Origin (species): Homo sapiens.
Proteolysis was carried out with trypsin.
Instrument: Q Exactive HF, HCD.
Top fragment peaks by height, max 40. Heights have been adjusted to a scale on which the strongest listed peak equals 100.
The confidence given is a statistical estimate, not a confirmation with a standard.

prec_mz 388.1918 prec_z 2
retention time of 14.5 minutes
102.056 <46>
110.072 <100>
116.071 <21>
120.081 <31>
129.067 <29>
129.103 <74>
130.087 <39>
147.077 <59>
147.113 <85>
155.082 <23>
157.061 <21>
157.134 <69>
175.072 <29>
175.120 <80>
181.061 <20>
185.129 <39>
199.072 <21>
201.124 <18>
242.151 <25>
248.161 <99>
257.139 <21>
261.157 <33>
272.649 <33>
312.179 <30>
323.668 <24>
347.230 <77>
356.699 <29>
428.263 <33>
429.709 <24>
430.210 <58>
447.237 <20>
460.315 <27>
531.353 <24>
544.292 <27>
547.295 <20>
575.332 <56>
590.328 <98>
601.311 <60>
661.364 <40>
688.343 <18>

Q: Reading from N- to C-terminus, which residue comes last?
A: That is lysine (K).

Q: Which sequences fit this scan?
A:
#1 SSGPWNK: 99%

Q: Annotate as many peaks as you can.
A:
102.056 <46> none
110.072 <100> none
116.071 <21> none
120.081 <31> none
129.067 <29> none
129.103 <74> y1-H2O
130.087 <39> y1-NH3
147.077 <59> a2
147.113 <85> y1
155.082 <23> none
157.061 <21> b2-H2O
157.134 <69> none
175.072 <29> b2
175.120 <80> none
181.061 <20> none
185.129 <39> none
199.072 <21> none
201.124 <18> none
242.151 <25> none
248.161 <99> none
257.139 <21> none
261.157 <33> y2
272.649 <33> y4²⁺
312.179 <30> none
323.668 <24> none
347.230 <77> none
356.699 <29> none
428.263 <33> none
429.709 <24> none
430.210 <58> y3-NH3
447.237 <20> y3
460.315 <27> none
531.353 <24> none
544.292 <27> y4
547.295 <20> none
575.332 <56> none
590.328 <98> none
601.311 <60> y5
661.364 <40> none
688.343 <18> y6

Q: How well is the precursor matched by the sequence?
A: The m/z should be 388.1903 in theory, so the error is +3.9 ppm.

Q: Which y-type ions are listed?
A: y1, y2, y3, y4, y5 and y6.

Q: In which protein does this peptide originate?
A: Protein CDV3 homolog (CDV3, Q9UKY7), residues 137 to 143.

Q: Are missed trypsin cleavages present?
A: Missed cleavages: none.